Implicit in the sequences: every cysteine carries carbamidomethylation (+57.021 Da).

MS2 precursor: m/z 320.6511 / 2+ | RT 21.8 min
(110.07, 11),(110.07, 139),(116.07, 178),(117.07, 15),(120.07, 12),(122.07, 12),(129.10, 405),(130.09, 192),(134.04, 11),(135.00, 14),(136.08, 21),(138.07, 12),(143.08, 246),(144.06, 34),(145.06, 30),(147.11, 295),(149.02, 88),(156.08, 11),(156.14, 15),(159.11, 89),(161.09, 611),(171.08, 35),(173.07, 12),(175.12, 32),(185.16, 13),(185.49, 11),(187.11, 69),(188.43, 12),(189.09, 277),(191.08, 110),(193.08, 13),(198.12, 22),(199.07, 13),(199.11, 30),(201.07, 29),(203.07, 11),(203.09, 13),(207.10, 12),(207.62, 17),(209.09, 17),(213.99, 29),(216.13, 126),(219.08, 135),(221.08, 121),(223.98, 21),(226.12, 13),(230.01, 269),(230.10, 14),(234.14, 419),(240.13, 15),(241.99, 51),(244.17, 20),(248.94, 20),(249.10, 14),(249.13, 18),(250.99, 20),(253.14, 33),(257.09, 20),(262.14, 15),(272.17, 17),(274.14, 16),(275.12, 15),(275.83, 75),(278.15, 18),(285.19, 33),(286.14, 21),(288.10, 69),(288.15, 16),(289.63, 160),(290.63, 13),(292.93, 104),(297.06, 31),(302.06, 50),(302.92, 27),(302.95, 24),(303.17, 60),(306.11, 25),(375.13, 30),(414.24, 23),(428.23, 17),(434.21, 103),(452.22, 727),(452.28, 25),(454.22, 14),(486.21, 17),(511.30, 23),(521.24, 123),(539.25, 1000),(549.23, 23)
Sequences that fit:
* TSMSSK | 85%
Mods: none
Assignments:
| m/z | ion |
|---|---|
| 539.25 | y5 |
| 452.22 | y4 |
| 161.09 | a2 |
| 234.14 | y2 |
| 129.10 | y1-H2O |
| 147.11 | y1 |
| 189.09 | b2 |
| 130.09 | y1-NH3 |
| 219.08 | int SM |
| 216.13 | y2-H2O |
| 521.24 | y5-H2O |
| 191.08 | int SM-CO |
| 434.21 | y4-H2O |
| 288.10 | int SMS-H2O |
| 303.17 | y3-H2O |
| 171.08 | b2-H2O |
| 201.07 | int SM-H2O |
| 306.11 | int SMS |

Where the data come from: This one is from Homo sapiens. Protease used: trypsin. MS/MS fragmentation: HCD.